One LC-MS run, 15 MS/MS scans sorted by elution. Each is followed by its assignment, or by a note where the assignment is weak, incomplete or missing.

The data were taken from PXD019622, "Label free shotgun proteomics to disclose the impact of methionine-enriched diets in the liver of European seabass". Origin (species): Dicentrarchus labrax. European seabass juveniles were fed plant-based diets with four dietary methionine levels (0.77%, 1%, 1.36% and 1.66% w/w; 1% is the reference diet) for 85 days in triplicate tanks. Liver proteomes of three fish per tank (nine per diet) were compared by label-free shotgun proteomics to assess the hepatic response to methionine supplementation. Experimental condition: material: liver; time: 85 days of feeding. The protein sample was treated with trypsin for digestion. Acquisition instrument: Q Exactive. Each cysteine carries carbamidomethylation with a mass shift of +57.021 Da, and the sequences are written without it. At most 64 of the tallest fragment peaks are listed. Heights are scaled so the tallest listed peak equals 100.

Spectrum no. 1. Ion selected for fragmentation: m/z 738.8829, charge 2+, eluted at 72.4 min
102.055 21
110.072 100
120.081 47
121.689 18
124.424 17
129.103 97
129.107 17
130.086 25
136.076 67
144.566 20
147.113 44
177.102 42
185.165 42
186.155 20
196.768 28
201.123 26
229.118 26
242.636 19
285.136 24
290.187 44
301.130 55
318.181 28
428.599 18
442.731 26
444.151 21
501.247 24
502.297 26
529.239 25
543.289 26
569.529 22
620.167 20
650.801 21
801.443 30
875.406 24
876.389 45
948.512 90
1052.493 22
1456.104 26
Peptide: unassigned
Observed mass: 1475.751 Da

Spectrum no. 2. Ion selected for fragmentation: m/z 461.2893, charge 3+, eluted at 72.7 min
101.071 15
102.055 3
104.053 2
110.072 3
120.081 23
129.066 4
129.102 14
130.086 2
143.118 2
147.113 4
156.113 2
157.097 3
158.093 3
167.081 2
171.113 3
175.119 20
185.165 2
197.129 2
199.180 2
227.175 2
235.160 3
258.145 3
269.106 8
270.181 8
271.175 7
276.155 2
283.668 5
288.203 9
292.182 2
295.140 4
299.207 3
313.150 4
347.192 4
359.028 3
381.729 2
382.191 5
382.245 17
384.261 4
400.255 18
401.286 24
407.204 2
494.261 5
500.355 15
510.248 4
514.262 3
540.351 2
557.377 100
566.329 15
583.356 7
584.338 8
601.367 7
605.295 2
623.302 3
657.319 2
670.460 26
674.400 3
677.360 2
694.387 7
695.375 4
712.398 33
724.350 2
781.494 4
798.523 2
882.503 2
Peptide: unassigned
Observed mass: 1380.846 Da

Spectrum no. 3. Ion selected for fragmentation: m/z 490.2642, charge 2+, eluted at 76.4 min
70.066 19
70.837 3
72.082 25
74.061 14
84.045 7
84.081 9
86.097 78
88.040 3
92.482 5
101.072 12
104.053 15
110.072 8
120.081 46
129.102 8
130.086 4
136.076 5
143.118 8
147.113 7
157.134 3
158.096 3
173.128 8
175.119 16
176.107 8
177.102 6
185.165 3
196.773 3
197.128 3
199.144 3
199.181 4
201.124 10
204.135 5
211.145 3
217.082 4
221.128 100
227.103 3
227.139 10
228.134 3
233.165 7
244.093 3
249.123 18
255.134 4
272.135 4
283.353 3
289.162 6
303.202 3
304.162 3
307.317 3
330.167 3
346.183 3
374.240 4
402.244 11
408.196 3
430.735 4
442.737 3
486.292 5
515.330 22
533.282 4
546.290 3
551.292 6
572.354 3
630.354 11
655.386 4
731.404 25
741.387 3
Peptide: unassigned
Observed mass: 978.514 Da

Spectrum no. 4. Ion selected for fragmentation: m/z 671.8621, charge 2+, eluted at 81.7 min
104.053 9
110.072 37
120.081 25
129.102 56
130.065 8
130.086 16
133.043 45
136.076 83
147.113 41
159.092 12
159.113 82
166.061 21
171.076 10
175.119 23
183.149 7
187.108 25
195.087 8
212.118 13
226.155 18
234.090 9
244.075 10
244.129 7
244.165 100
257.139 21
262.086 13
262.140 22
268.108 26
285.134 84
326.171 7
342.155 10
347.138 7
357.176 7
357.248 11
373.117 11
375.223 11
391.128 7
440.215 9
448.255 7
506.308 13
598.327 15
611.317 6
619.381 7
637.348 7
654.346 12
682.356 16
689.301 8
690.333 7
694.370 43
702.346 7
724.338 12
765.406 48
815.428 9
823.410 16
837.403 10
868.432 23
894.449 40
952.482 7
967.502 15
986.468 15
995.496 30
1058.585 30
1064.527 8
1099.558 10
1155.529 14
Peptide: none found
Observed mass: 1341.710 Da

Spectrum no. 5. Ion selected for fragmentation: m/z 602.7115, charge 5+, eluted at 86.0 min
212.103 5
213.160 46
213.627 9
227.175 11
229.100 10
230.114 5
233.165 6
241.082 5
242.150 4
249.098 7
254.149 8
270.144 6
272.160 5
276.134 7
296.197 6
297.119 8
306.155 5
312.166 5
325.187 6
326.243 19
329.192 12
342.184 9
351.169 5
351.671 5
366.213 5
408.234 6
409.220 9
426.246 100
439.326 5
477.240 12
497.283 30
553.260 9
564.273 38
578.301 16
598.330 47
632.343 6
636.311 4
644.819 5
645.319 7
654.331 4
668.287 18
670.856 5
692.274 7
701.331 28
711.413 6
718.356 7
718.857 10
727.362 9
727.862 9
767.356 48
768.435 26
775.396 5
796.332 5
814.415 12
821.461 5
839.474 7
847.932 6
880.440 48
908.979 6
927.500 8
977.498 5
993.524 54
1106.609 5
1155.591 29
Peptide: unidentified
Observed mass: 3008.521 Da
Several fragments fit a peptide of similar m/z: QHNSGANSKPVVSFIAGLTAPPGR (4+, m/z 602.07): y3 329.19, y4 426.25, y5 497.28, y6 598.33, y7 711.41, y8 768.44, b8 796.33, y9 839.47

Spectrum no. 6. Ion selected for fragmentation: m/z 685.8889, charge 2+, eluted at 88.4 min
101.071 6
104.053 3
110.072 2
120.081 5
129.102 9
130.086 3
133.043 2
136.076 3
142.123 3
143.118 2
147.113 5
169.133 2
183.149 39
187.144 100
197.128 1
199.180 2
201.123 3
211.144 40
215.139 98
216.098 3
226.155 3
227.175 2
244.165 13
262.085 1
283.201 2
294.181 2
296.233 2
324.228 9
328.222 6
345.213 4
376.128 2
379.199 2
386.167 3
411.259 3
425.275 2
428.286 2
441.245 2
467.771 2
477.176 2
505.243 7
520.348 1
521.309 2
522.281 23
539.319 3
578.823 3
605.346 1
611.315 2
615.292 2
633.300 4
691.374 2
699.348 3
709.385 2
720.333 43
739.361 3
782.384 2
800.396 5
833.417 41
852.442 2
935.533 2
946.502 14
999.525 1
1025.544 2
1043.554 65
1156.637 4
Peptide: none found
Observed mass: 1369.763 Da

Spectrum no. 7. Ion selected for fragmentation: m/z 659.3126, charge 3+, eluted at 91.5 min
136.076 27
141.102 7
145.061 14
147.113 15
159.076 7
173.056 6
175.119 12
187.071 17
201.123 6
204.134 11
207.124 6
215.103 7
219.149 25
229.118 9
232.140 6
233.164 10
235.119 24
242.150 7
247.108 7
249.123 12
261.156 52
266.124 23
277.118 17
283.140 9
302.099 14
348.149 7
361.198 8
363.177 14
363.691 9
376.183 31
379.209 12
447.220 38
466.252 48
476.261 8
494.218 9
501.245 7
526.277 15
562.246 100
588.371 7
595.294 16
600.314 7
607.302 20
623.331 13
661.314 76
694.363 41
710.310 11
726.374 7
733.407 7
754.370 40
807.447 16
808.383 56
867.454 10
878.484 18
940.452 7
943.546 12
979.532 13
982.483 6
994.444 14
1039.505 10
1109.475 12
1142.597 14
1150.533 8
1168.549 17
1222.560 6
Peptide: no confident match
Observed mass: 1974.916 Da

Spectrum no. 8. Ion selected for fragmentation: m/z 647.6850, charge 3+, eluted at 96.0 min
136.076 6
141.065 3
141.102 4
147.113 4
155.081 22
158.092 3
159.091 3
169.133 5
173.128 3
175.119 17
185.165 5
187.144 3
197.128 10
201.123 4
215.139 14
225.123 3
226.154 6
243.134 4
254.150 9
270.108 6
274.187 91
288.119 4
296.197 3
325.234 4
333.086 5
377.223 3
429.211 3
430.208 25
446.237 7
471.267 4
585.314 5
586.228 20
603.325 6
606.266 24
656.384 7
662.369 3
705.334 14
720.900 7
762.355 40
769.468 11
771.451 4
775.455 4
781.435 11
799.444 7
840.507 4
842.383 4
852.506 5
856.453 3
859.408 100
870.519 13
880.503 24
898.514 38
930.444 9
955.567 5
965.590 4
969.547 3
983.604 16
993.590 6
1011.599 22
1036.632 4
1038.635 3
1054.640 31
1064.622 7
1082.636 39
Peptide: unknown
Observed mass: 1940.033 Da

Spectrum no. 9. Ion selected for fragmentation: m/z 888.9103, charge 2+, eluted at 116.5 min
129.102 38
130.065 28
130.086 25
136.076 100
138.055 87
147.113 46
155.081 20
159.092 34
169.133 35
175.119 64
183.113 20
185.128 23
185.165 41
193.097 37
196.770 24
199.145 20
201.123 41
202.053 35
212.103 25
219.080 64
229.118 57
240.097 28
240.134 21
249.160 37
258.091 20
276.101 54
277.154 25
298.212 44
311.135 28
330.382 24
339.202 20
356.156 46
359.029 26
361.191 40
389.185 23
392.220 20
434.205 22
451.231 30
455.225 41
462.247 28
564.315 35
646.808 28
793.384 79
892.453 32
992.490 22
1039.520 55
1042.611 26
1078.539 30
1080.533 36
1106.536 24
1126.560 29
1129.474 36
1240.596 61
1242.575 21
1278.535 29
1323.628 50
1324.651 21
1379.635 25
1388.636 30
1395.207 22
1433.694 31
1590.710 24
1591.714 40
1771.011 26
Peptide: none found
Observed mass: 1775.806 Da

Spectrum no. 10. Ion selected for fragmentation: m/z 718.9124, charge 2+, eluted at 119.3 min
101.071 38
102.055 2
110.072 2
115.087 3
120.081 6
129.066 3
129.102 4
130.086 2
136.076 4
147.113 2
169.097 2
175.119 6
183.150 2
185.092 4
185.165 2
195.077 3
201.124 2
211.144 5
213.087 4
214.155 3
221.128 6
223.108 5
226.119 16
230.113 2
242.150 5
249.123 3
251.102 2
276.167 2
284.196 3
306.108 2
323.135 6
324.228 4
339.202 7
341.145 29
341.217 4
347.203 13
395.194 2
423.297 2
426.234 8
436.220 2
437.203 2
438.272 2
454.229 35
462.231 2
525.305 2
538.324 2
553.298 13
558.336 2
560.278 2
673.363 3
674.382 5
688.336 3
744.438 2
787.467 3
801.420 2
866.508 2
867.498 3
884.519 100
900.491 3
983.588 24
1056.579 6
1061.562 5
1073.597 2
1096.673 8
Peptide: no reliable match
Observed mass: 1435.810 Da

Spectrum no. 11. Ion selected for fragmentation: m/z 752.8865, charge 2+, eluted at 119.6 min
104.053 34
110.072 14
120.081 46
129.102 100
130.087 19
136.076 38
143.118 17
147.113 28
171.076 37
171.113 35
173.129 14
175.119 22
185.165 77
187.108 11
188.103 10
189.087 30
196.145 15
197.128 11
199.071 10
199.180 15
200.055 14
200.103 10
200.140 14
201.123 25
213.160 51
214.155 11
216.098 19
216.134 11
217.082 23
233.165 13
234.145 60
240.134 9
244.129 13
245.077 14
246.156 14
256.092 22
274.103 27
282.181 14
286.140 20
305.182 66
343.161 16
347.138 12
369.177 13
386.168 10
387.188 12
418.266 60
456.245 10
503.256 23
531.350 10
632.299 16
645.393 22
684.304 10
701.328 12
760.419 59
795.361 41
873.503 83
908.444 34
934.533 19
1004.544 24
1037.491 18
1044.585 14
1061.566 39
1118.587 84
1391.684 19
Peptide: unassigned
Observed mass: 1503.758 Da

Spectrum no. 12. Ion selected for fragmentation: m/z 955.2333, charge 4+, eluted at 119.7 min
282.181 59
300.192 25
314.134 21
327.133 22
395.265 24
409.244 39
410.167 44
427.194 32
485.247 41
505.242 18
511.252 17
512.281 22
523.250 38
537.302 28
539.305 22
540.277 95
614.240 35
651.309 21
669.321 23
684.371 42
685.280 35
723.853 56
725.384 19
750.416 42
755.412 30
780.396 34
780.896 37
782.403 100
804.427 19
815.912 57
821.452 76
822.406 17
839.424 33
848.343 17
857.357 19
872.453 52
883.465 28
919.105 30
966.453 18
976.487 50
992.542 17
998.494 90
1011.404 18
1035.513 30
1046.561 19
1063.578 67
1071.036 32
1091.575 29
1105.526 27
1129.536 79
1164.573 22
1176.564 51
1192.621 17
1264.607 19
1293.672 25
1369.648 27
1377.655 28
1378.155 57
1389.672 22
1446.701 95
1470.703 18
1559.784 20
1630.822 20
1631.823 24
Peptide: no confident match
Observed mass: 3816.904 Da
Several fragments fit a peptide of similar m/z: LVSLSEQNLVDCSRPEGNEGCNGGLMDQAFQYVK (4+, m/z 954.44): b3 300.19, y3 409.24, y4 537.30, y5 684.37, y6 755.41, y7 883.47, y8 998.49, y9 1129.54, y13 1470.70

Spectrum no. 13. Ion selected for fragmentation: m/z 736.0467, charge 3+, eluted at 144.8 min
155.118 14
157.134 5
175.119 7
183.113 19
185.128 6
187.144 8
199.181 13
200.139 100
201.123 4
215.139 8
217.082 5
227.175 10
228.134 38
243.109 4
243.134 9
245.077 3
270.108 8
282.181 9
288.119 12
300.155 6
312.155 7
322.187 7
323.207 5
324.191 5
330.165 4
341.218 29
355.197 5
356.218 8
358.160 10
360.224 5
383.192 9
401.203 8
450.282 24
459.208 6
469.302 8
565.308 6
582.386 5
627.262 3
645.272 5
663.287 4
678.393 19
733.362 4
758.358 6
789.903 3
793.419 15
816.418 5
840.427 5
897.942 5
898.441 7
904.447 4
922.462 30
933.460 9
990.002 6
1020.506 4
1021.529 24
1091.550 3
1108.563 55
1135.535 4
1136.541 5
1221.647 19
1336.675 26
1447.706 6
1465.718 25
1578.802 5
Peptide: not identified
Observed mass: 2205.118 Da

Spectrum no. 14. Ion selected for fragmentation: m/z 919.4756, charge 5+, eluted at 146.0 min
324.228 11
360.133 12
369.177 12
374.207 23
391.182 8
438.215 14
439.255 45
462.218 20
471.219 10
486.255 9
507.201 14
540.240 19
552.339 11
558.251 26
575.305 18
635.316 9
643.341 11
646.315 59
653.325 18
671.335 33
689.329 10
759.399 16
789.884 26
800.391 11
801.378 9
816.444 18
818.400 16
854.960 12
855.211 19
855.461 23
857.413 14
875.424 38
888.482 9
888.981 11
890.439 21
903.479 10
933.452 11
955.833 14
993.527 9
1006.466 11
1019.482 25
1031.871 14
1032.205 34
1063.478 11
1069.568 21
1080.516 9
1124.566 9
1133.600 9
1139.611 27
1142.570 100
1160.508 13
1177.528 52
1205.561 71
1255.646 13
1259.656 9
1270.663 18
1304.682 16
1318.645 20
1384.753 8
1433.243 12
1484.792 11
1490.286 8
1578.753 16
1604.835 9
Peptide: not identified
Observed mass: 4592.342 Da
Several fragments fit a peptide of similar m/z: LFPYIWEMLPSDATR (2+, m/z 919.96): y6 646.32, y7 759.40, y8 890.44, y9 1019.48, b8 1080.52, y10 1205.56, y11 1318.65, y13 1578.75

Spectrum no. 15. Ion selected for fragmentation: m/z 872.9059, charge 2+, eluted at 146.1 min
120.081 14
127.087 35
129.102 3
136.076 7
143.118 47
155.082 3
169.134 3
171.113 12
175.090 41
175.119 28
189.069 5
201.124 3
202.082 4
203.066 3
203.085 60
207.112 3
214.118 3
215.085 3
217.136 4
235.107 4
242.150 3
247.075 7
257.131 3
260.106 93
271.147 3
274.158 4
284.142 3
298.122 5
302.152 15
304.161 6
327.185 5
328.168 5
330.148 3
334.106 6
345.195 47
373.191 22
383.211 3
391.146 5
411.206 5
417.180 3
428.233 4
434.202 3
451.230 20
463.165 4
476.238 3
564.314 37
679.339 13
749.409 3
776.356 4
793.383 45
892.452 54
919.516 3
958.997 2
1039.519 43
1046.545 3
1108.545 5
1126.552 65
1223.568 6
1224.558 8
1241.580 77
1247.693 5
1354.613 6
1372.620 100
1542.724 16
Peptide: unidentified
Observed mass: 1743.797 Da